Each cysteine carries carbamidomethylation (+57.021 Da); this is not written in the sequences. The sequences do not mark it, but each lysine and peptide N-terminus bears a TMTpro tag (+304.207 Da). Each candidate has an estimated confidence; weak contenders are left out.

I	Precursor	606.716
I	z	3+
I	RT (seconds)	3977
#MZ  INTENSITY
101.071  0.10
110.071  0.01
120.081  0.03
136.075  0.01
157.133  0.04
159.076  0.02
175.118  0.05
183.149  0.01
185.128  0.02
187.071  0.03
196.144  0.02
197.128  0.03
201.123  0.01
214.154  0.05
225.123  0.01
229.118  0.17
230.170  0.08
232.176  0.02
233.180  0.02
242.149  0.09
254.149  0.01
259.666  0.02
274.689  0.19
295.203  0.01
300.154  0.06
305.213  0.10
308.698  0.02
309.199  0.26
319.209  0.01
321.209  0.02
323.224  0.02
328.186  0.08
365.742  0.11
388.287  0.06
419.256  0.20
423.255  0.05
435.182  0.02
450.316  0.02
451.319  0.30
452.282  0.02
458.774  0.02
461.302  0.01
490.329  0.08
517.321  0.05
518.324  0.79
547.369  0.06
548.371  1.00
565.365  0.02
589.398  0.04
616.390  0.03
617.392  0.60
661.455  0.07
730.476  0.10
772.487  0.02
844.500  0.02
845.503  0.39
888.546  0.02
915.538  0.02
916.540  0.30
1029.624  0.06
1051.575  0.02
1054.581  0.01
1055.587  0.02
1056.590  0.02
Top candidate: NVVLDALQLPK, very strong, 99%
Chemical formula: C71[13C]14H146N16[15N]4O22
Taxon: Homo sapiens
Order not shown by the fragments: none
Assigned peaks:
m/z 548.371: y2
m/z 518.324: b2
m/z 617.392: b3
m/z 845.503: b5
m/z 451.319: y1
m/z 916.540: b6
m/z 419.256: b1
m/z 274.689: y2^2+
m/z 229.118: int(LD)
m/z 730.476: b4
m/z 305.213: cleaved tag
m/z 101.071: Q immonium
m/z 242.149: int(LQ)
m/z 328.186: int(VLD)
m/z 490.329: a2
m/z 661.455: y3
m/z 300.154: int(LDA)
m/z 1029.624: b7
m/z 214.154: int(LQ-CO)
m/z 157.133: int(AL-CO)
m/z 589.398: a3
m/z 187.071: int(DA)
m/z 772.487: y4-NH3
m/z 185.128: int(AL)
m/z 888.546: a6
m/z 159.076: int(DA-CO)
m/z 452.282: int(LQLP)
m/z 201.123: int(LD-CO)

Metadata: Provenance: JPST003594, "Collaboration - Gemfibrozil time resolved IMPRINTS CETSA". The sample material stems from Homo sapiens. Recorded for this sample: strain: PC3; fraction: 18. Proteins were subjected to digestion with trypsin. Note that the data were acquired on Q Exactive with HCD fragmentation.